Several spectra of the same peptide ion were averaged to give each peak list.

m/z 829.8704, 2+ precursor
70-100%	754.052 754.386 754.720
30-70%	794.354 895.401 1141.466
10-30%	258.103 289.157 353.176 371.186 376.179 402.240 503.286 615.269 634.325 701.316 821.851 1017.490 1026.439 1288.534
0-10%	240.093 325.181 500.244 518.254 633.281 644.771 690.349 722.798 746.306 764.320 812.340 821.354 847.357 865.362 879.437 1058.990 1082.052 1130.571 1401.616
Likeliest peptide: EQLFDMTC[+57.0215]MTLGGR [0.99]
PTMs: carbamidomethylation on C8; Order not fixed by the main ion series: E1-Q2, G12-R14
Ion assignments: 289.157 is y3 | 402.240 is y4 | 503.286 is y5 | 634.325 is y6 | 794.354 is y7 | 895.401 is y8 | 1026.439 is y9 | 1141.466 is y10 | 1288.534 is y11 | 644.771 is y11++ | 1401.616 is y12 | 701.316 is y12++ | 258.103 is b2 | 371.186 is b3 | 518.254 is b4 | 633.281 is b5 | 764.320 is b6 | 865.362 is b7 | 240.093 is b2-H2O | 353.176 is b3-H2O | 500.244 is b4-H2O | 615.269 is b5-H2O | 746.306 is b6-H2O | 847.357 is b7-H2O | 821.354 is precursor-NH3++ | 376.179 is int(LFD) | 821.851 is precursor-NH3++ iso1

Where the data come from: Sample: Zea mays. Fragmentation was done with CID.